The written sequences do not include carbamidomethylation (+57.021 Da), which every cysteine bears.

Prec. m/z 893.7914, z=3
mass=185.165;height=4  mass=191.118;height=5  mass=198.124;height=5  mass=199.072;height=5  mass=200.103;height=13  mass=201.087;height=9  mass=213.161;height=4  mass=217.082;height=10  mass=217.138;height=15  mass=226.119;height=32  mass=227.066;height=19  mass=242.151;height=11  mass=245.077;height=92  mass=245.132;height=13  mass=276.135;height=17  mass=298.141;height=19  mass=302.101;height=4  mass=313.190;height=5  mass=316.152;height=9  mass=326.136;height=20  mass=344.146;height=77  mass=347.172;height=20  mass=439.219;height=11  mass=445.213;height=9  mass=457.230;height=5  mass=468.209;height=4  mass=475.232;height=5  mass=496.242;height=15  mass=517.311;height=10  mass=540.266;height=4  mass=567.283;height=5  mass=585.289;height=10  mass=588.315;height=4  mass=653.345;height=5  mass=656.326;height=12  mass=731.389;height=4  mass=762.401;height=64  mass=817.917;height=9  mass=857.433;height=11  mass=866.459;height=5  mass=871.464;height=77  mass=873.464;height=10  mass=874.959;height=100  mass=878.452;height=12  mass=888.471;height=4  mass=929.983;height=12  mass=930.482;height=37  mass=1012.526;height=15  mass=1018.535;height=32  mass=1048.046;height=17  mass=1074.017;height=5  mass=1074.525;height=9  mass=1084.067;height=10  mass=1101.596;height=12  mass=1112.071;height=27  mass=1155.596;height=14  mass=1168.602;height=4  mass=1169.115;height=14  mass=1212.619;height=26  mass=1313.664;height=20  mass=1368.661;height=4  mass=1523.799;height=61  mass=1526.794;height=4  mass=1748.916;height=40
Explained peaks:
517.311,y4
871.464,y7 +PQE
1018.535,y8 +F
1155.596,y9 +H
1212.619,y10 +G
1313.664,y11 +T
1523.799,y13 +PL
762.401,y13++
1748.916,y15 +PQ
874.959,y15++
1012.526,y17++ +FQ
1048.046,y18++ +A
1112.071,y20++ +GA
245.077,b2 +ED
344.146,b3 +V
457.230,b4 +L
585.289,b6 +GA
656.326,b7 +A
817.917,y14-NH3++
929.983,y16-H2O++
930.482,y16-NH3++
227.066,b2-H2O
326.136,b3-H2O
439.219,b4-H2O
496.242,b5-H2O
567.283,b6-H2O
217.082,a2
316.152,a3
185.165,internal VL-CO
198.124,internal QP-CO
200.103,internal GAA
213.161,internal VL
226.119,internal QP
242.151,internal QL
276.135,internal FQ
313.190,internal LGAA
347.172,internal AFQ
653.345,internal PLTGHF
Top candidate: EDVLGAAFQPQPLTGHFPQETQLR
Confidence: 0.99
Also possible: none
Elemental formula: C120H183N33O37
Calculated mass: 2678.3453 Da
Error: +2.7 ppm
From protein: Metal-dependent carboxypeptidase (Pden_3700, A1B8C3)
Position in protein: 179-202
Protein's organism: Paracoccus denitrificans
Measured neutral mass: 2678.352 Da
Order not shown by the fragments: E1-D2, G5-A6, F8-Q9, P10-Q11, P12-L13, P18-E20, T21-R24

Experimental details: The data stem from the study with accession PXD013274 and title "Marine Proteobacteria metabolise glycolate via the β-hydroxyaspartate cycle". Source organism: Paracoccus denitrificans PD1222. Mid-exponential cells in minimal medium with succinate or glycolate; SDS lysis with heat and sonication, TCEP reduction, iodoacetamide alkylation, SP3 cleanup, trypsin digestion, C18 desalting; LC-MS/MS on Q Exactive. Proteins were subjected to digestion with trypsin. The measurements were made on Q Exactive.